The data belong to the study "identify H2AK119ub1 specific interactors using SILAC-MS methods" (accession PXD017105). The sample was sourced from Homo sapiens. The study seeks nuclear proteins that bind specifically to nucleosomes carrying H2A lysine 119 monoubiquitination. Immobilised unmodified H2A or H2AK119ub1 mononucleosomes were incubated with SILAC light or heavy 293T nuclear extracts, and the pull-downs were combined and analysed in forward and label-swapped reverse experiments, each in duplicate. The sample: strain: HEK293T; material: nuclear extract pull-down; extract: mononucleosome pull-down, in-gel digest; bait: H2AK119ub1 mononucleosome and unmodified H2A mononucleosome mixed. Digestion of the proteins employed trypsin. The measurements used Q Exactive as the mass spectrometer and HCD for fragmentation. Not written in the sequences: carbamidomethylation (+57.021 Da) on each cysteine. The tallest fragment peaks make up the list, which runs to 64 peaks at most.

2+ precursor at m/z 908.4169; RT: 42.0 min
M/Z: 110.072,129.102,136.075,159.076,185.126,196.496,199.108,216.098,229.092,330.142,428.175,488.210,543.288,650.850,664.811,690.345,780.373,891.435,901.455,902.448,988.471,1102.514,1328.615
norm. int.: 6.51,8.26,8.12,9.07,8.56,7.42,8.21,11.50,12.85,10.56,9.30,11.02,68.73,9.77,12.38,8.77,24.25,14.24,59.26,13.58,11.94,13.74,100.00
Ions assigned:
159.076: b(2)
185.126: y(1)
199.108: internal TP
216.098: internal NT
229.092: internal NN
428.175: internal PENS
488.210: b(5)
543.288: y(4)
664.811: y(11)^2
690.345: y(5)
901.455: y(7)
988.471: y(8)
1102.514: y(9)
1328.615: y(11)
Leading candidate: SANNTPENSPNFPNFR[Label:13C(6)15N(4)], 90%
Calculated mass: 1814.8211 Da; Backbone bonds with an ion: 8 of 15; Protein match: Bromodomain adjacent to zinc finger domain protein 1A (BAZ1A, Q9NRL2); Protein's organism: Homo sapiens; Observed mass: 1814.819 Da; Stretches of unproven order: S1-A2, N3-T5, P6-E7, P10-N11, P13-F15